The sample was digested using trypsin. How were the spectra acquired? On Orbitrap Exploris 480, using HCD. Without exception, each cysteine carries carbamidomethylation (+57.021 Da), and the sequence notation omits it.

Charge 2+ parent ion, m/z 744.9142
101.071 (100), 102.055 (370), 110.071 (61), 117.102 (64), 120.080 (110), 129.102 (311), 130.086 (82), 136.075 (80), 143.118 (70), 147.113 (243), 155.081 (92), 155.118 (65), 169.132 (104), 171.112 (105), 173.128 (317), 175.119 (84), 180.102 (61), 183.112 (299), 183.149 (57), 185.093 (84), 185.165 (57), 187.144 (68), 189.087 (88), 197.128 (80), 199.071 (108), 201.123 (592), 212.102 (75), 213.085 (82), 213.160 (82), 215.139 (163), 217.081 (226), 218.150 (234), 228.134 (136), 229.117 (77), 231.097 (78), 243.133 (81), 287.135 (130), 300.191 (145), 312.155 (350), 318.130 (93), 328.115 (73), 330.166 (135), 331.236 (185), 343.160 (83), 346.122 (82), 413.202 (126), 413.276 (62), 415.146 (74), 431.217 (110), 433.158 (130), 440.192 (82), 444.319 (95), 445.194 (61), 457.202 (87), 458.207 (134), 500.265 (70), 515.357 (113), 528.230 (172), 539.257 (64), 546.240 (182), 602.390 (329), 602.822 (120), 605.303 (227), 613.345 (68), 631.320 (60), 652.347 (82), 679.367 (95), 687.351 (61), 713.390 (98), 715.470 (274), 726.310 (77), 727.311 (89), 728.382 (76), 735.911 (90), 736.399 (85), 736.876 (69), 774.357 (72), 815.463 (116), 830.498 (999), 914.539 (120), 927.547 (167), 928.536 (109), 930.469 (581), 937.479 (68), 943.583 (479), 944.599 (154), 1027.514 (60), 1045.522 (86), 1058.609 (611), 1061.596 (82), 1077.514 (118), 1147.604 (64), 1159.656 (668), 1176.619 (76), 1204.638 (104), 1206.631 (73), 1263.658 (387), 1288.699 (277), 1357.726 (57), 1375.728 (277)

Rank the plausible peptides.
LSETDIDLSALLAK - 99%

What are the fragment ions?
147.113 -> y1, 218.150 -> y2, 331.236 -> y3, 444.319 -> y4, 515.357 -> y5, 602.390 -> y6, 715.470 -> y7, 830.498 -> y8, 943.583 -> y9, 1058.609 -> y10, 1159.656 -> y11, 1288.699 -> y12, 1375.728 -> y13, 201.123 -> b2, 330.166 -> b3, 431.217 -> b4, 546.240 -> b5, 774.357 -> b7, 129.102 -> y1-H2O, 130.086 -> y1-NH3, 1357.726 -> y13-H2O, 679.367 -> y13-H2O++, 183.112 -> b2-H2O, 312.155 -> b3-H2O, 413.202 -> b4-H2O, 528.230 -> b5-H2O, 173.128 -> a2, 735.911 -> precursor-H2O++, 736.399 -> precursor-NH3++, 189.087 -> internal SE-CO, 199.071 -> internal SE-H2O, 213.085 -> internal ET-H2O, 217.081 -> internal SE, 229.117 -> internal DI, 231.097 -> internal ET, 318.130 -> internal SET, 328.115 -> internal ETD-H2O, 346.122 -> internal ETD, 433.158 -> internal SETD, 445.194 -> internal TDID, 102.055 -> E immonium

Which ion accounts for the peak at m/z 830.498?
The ion observed at m/z 830.498 is y8. It represents the last 8 residues (DLSALLAK), charge 1+.